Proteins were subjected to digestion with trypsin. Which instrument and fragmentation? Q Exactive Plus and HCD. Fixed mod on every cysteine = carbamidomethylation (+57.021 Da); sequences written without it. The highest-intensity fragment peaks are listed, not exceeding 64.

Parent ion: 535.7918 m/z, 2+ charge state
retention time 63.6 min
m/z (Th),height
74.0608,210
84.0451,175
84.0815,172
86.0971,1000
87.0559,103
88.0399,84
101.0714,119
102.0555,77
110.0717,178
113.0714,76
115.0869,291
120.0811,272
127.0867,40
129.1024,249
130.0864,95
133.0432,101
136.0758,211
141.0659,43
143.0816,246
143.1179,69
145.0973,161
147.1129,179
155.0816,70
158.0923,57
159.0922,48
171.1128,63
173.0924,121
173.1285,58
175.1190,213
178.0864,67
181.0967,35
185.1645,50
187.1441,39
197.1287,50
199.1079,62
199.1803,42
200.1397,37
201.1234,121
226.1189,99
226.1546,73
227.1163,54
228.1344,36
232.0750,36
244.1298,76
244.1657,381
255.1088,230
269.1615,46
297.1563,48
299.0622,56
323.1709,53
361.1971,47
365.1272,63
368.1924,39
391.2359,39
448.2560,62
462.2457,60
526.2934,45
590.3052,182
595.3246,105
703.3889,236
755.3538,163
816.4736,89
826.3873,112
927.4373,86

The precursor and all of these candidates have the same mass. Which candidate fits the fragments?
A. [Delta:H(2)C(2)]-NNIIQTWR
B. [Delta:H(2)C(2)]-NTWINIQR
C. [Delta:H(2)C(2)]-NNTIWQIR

Best fit: A
b and y ions that find a matching peak: 9 for A, 2 for B and 4 for C.

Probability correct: 90%
Fragment ions: y1 +R (175.1190) | y2 +W (361.1971) | y3 +T (462.2457) | y4 +Q (590.3052) | y5 +I (703.3889) | y6 +I (816.4736) | b1 +[Delta:H(2)C(2)]-N (141.0659) | b2 +N (255.1088) | b3 +I (368.1924) | y1-NH3 (158.0923) | a1 (113.0714) | a2 (227.1163) | imm(T) (74.0608) | imm(Q-NH3) (84.0451) | imm(L/I) (86.0971) | imm(N) (87.0559) | imm(Q) (101.0714) | imm(W) (159.0922)